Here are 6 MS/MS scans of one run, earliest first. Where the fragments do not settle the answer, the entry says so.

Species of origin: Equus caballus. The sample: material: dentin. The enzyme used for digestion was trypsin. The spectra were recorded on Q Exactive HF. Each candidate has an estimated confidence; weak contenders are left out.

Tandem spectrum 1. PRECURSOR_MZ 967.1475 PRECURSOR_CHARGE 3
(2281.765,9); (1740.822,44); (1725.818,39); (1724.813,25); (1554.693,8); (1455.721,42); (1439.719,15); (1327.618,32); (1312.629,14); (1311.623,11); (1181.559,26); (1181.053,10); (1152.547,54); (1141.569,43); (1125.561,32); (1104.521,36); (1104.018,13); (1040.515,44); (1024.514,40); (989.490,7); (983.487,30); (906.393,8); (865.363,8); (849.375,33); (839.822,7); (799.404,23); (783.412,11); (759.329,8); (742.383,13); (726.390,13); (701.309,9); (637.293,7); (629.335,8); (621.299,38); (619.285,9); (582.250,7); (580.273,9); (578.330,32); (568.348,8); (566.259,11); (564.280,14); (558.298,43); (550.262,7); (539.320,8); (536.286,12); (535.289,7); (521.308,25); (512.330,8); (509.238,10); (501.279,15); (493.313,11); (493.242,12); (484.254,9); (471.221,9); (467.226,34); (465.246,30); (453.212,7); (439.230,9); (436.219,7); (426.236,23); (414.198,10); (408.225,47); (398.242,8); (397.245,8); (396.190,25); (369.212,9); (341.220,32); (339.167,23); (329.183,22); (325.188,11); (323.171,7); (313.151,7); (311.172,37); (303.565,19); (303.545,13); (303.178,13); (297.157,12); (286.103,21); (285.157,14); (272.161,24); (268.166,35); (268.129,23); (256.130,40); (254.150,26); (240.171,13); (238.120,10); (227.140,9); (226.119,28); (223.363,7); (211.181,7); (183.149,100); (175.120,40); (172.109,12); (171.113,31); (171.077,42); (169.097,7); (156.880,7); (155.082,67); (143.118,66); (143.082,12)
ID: GLTGPIGPP(ox)GPAGAP(ox)GDKGETGPSGP(ox)AGPTGAR (40%); or GLTGPIGPP(ox)GPAGAP(ox)GDKGETGP(ox)SGPAGPTGAR (20%)
Same sequence; the site is what is uncertain.
Peaks accounted for (top candidate): a2 143.12 | b2 171.11 | y1 175.12 | int GPA 226.12 | int TGP-H2O 238.12 | b3-H2O 254.15 | int TGP 256.13 | int GPP(ox) 268.13 | int GPI 268.17 | b3 272.16 | int P(ox)GD 286.10 | int PAGA 297.16 | y3 303.18 | b4-H2O 311.17 | int AGAP(ox) 313.15 | int GPIG 325.19 | b4 329.18 | int P(ox)GPA 339.17 | int LTGP 369.21 | int P(ox)GPAG 396.19 | a5 398.24 | b5-H2O 408.23 | int P(ox)GDK 414.20 | b5 426.24 | int PP(ox)GPA 436.22 | int P(ox)GPAGA 467.23 | int P(ox)GDKG 471.22 | y5-NH3 484.25 | int PP(ox)GPAG 493.24 | y5 501.28 | b6-H2O 521.31 | int PIGPP(ox)G 535.29 | b6 539.32 | y6 558.30 | b7-H2O 578.33 | y7 629.34 | y8 742.38 | y9 799.40 | y11 983.49 | y12 1040.52 | y25 2+ 1104.02 | y13 1141.57 | y26 2+ 1152.55 | y27 2+ 1181.05 | y27 2+ iso1 1181.56 | y15 1327.62 | y16 1455.72 | y19 1740.82

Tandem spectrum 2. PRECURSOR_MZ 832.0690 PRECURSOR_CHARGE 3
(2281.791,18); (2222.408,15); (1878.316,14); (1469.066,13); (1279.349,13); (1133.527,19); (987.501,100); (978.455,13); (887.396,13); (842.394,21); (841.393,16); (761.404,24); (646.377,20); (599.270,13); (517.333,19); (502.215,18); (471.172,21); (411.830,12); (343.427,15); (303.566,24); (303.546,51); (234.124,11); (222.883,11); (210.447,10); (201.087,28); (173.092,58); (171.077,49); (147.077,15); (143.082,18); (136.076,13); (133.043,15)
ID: AETFTFHADIC(cam)TLPEDEKQ(deam)IK (80%)
Peaks accounted for: Imm-C(cam) 133.04 | a2 173.09 | b2 201.09 | int PEDE 471.17 | int EDEK 502.22 | y4 517.33 | int PEDEK 599.27 | y5 646.38 | y6 761.40 | y8 987.50 | b10 1133.53

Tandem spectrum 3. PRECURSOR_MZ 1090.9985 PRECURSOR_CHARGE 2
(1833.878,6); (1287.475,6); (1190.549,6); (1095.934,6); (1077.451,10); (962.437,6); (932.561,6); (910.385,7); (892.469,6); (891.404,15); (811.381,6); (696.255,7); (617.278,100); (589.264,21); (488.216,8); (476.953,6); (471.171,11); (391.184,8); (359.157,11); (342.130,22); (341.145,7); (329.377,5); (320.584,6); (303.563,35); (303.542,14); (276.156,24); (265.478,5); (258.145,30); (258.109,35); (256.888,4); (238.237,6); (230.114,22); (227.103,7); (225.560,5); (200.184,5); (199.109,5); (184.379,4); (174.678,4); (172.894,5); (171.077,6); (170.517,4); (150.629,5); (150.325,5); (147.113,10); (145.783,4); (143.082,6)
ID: (cam)-AETFTFHADIC(cam)TLPEDEK (70%); or AE(cam)TFTFHADIC(cam)TLPEDEK (5%)
Same sequence; the site is what is uncertain.
Peaks accounted for (top candidate): y1 147.11 | int PE-CO 199.11 | int PE 227.10 | a2 230.11 | b2 258.11 | y2-H2O 258.15 | y2 276.16 | b3-H2O 341.15 | int PED 342.13 | b3 359.16 | y3 391.18 | int PEDE 471.17 | b4-H2O 488.22 | b5-H2O 589.26 | y5 617.28 | b7 891.40 | b8 962.44 | b10 1190.55

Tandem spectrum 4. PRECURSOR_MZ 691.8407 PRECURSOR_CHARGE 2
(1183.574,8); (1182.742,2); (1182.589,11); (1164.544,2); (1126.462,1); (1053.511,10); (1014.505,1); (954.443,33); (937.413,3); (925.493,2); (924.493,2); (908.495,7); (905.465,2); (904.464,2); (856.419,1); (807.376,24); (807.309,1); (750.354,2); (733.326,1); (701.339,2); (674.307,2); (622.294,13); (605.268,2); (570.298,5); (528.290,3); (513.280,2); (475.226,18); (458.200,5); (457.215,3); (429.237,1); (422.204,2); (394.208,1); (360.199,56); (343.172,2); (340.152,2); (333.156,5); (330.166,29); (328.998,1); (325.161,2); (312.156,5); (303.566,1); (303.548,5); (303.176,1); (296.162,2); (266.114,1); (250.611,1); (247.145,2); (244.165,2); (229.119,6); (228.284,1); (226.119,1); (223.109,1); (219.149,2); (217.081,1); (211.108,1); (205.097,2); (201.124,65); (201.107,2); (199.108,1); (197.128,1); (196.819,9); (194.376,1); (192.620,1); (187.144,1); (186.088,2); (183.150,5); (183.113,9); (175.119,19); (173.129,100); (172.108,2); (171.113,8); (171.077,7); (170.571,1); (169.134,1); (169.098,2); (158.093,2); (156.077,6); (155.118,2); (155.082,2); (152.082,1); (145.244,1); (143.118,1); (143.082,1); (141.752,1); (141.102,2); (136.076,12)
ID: SIEVFGQFN(deam)GQR (99%)
Chemical formula: C61H91N17O20
Monoisotopic mass: 1381.6626 Da
Precursor error: +3.0 ppm
Peaks accounted for: y1-NH3 158.09 | a2 173.13 | y1 175.12 | b2-H2O 183.11 | int GQ 186.09 | b2 201.12 | int FG 205.10 | int EV-H2O 211.11 | int VF-CO 219.15 | int EV 229.12 | int VF 247.15 | y2 303.18 | b3-H2O 312.16 | b3 330.17 | int FGQ 333.16 | y3-NH3 343.17 | y3 360.20 | b4 429.24 | y4-H2O 457.22 | y4-NH3 458.20 | y4 475.23 | y5-NH3 605.27 | y5 622.29 | y6-NH3 733.33 | y6 750.35 | y7 807.38 | y8-NH3 937.41 | y8 954.44 | y9 1053.51 | y10-H2O 1164.54

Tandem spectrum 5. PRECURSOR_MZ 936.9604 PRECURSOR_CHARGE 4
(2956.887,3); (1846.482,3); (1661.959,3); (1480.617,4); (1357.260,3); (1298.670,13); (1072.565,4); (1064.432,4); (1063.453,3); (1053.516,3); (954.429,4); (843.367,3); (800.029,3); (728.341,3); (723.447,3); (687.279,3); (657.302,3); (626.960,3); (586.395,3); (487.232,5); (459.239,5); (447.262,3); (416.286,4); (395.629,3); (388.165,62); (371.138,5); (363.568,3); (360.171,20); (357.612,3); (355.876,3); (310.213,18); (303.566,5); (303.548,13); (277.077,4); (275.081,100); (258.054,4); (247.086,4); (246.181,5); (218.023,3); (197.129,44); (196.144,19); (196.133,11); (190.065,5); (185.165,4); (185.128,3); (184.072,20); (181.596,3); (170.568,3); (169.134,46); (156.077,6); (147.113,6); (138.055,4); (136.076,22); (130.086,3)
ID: (cam)-C(cam)GLVPVLAENYETRPGSAC(cam)VDTPEEGYHAVAVVK (40%)
Peaks accounted for: y1-NH3 130.09 | Imm-Y 136.08 | y1 147.11 | int VP-CO 169.13 | int LA 185.13 | a1 190.07 | int VP 197.13 | y2 246.18 | a2 247.09 | b2 275.08 | int LVP 310.21 | a3 360.17 | b3 388.17 | y4 416.29 | a4 459.24 | b4 487.23 | y6 586.40 | y7 723.45 | y10 1072.57 | y12 1298.67

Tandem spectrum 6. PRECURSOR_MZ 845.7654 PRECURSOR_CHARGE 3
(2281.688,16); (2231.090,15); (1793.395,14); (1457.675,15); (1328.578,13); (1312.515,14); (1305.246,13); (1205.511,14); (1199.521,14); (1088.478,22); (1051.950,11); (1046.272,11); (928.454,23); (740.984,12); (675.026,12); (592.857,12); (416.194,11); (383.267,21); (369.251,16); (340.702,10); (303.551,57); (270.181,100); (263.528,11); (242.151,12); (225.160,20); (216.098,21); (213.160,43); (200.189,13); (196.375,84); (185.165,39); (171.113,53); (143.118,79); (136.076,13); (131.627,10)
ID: GLVLVAFSQYLQQC(cam)PFEDH(cam)VK (25%); or GLVLVAFSQYLQQC(cam)PFE(cam)DHVK (5%); or GLVLVAFSQYLQQC(cam)PFED(cam)HVK (5%)
Same sequence; the site is what is uncertain.
Peaks accounted for (top candidate): Imm-Y 136.08 | a2 143.12 | b2 171.11 | int LV-CO 185.17 | int LV 213.16 | int SQ 216.10 | int LQ 242.15 | b3 270.18 | b4 383.27 | y7 928.45 | y8 1088.48 | y9-NH3 1199.52 | y11 1457.68